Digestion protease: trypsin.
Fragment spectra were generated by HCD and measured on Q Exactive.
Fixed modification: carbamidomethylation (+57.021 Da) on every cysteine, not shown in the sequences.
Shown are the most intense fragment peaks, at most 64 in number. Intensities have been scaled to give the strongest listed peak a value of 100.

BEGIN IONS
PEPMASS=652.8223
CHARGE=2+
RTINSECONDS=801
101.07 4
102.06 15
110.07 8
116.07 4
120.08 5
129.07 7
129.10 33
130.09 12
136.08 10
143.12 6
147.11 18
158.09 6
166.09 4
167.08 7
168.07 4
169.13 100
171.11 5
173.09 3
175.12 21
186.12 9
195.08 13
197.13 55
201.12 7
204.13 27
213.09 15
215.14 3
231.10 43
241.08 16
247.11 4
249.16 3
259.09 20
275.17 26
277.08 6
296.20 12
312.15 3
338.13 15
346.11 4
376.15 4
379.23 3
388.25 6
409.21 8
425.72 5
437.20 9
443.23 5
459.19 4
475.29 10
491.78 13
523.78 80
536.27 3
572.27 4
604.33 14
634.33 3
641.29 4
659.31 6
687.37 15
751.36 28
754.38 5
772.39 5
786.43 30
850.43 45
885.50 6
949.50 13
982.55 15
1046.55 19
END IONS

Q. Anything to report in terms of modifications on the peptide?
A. Yes. Modification entry: oxidation on M6.

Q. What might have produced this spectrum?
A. EEPVVM(+15.99)ESIAGK
P(correct): 0.99
Next best: -

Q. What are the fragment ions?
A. 101.07 (int. AG-CO), 102.06 (a1), 129.07 (int. AG), 129.10 (y1-H2O), 130.09 (y1-NH3), 147.11 (y1), 169.13 (int. PV-CO), 186.12 (y2-H2O), 197.13 (int. PV), 201.12 (int. SI), 204.13 (y2), 231.10 (a2), 241.08 (b2-H2O), 247.11 (int. VM(+15.99)), 259.09 (b2), 275.17 (y3), 277.08 (int. M(+15.99)E), 296.20 (int. PVV), 338.13 (b3-H2O), 376.15 (int. VM(+15.99)E), 388.25 (y4), 425.72 (y8^2+), 437.20 (b4-H2O), 443.23 (int. PVVM(+15.99)), 475.29 (y5), 491.78 (y10-CH4SO^2+), 523.78 (y10^2+), 536.27 (b5-H2O), 572.27 (int. PVVM(+15.99)E), 604.33 (y6), 659.31 (int. PVVM(+15.99)ES), 687.37 (y7-CH4SO), 751.36 (y7), 786.43 (y8-CH4SO), 850.43 (y8), 885.50 (y9-CH4SO), 949.50 (y9), 982.55 (y10-CH4SO), 1046.55 (y10)

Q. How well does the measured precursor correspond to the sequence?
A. With a calculated m/z of 652.8238, the error comes to -2.2 ppm.

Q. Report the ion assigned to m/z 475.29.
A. The ion y5 accounts for m/z 475.29: the last 5 residues (SIAGK), charge 1+.

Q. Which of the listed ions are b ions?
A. b2.

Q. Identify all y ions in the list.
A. y1, y2, y3, y4, y5, y6, y7, y8, y9 and y10.